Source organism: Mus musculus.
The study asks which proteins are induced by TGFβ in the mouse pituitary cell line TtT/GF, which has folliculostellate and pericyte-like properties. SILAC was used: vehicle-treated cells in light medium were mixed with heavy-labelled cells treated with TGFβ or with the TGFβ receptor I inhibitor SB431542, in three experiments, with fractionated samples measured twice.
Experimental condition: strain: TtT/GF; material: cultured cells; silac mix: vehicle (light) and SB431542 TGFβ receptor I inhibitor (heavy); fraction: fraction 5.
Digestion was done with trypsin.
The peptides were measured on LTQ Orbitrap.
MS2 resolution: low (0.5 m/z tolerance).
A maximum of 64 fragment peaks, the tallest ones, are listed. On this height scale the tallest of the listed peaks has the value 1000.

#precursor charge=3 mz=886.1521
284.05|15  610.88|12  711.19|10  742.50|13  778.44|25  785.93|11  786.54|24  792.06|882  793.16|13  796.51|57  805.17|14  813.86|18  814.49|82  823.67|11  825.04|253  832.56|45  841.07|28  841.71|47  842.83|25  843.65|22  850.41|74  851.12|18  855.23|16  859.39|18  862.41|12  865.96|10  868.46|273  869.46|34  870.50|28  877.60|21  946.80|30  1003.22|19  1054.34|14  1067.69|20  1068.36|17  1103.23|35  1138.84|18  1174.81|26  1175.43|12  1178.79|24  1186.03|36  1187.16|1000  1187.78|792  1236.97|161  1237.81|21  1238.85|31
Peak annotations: y21+++ at 792.06 | y22+++ at 825.04 | y14++ at 832.56 | y6 at 841.71 | y6 13C at 842.83 | y16++ at 946.80 | y19++ at 1103.23 | b22++ at 1174.81 | y21++ at 1187.16 | y22++ or b13 at 1236.97 | b23++ at 1238.85
First choice: ALVPAAELLDSGVISHELYQQLQR[+6.0201] (prob. 99%)
Calculated mass: 2655.4327 Da | Precursor error: +0.6 ppm | Share of listed intensity explained: 58% | Backbone bonds with an ion: 8 of 23 | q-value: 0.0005 | Source protein: Plectin (Plec, Q9QXS1) | Protein's organism: Mus musculus | Measured neutral mass: 2655.434 Da